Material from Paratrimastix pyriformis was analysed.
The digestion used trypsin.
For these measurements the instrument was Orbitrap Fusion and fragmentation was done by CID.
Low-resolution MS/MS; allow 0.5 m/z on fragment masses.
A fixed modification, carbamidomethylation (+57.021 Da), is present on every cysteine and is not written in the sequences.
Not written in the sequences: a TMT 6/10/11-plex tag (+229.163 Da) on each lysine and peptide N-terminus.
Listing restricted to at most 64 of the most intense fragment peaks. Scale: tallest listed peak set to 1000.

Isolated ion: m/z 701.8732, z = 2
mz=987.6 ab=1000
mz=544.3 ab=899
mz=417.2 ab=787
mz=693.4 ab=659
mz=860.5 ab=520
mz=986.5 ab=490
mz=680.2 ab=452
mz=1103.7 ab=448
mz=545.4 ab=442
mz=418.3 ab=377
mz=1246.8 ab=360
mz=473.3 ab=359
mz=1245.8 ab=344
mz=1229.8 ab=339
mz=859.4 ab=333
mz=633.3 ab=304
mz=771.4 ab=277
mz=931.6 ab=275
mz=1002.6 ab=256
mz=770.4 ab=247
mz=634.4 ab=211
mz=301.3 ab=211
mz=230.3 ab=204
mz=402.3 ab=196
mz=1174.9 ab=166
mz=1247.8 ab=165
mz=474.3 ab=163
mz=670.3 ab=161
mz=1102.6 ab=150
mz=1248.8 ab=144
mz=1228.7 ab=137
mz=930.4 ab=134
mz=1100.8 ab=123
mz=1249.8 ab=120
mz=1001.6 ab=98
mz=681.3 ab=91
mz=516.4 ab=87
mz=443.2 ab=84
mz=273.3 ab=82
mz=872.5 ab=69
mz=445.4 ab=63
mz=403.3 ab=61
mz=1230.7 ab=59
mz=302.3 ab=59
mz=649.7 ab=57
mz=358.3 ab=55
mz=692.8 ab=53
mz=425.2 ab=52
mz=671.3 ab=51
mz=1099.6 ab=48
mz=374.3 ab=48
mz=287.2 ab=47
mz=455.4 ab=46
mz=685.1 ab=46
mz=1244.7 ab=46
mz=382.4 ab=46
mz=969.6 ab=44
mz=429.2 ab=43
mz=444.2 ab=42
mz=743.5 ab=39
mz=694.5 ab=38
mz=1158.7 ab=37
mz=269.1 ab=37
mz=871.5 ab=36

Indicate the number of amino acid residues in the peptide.
Residues: 11.

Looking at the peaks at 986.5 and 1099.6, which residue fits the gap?
Delta = 113.1; match: leucine or isoleucine (L/I) (residue mass 113.1).

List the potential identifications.
ATAAPETDLER
Conf.: 99%
Competing matches: nothing close

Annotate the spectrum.
273.3 is a1, 287.2 is y2-NH3, 301.3 is b1, 374.3 is a2, 402.3 is b2, 403.3 is b2 13C, 417.2 is y3, 445.4 is a3, 455.4 is b3-H2O, 473.3 is b3, 516.4 is a4, 544.3 is b4, 633.3 is y5, 770.4 is b6, 859.4 is y7, 871.5 is b7, 930.4 is y8, 986.5 is b8, 1001.6 is y9, 1099.6 is b9, 1102.6 is y10, 1228.7 is b10

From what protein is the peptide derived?
non-specific serine/threonine protein kinase (PAPYR_9045, A0ABQ8UEW1), residues 199 to 209 (shared; other genes: 1).